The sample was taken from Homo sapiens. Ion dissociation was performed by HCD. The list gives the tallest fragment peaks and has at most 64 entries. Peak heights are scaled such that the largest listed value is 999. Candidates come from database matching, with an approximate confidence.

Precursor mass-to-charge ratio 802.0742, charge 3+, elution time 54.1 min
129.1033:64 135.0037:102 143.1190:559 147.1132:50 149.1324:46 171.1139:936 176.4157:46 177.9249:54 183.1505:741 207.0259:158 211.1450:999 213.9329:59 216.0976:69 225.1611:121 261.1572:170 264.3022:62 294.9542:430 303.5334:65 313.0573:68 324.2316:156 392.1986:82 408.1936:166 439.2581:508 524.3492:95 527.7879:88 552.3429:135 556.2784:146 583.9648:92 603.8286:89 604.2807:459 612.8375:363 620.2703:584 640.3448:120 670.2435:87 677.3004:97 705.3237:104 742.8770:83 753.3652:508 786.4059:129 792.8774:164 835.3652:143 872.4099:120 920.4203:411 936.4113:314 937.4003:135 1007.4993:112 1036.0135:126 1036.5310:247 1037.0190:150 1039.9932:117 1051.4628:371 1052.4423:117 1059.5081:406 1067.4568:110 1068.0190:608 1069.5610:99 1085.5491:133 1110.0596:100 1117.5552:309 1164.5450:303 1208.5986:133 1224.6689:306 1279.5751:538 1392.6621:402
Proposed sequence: VAVGSESRPLIDLMTNTPDM[+15.9949]NK
Match confidence: 85%
Other contenders: VAVGSESRPLIDLM[+15.9949]TNTPDMNK (prob. 15%)
Too few site-determining ions to place the modification firmly.
Calculated mass: 2403.1774 Da
Explained intensity: 44%
Bond coverage: 11 of 21
Source protein: G2 and S phase-expressed protein 1 (GTSE1, Q9NYZ3)
Neutral mass: 2403.201 Da
Residues the ladder does not order: V1-A2, G4-R8, P9-D12, N16-T17, P18-D19
Ions assigned, taking the likeliest candidate: [(129.1033, "y1-H2O"), (143.1190, "a2"), (147.1132, "y1"), (171.1139, "b2"), (261.1572, "y2"), (324.2316, "int. PLI"), (408.1936, "y3"), (439.2581, "int. PLID"), (552.3429, "int. PLIDL"), (556.2784, "y5-CH4SO"), (603.8286, "b12-H2O(2+)"), (612.8375, "b12(2+)"), (620.2703, "y5"), (786.4059, "b8"), (835.3652, "y7"), (936.4113, "y8"), (1036.0135, "y19-CH4SO(2+)"), (1059.5081, "y19-NH3(2+)"), (1067.4568, "y9"), (1068.0190, "y19(2+)"), (1085.5491, "y20-CH4SO(2+)"), (1117.5552, "y20(2+)"), (1224.6689, "b12")]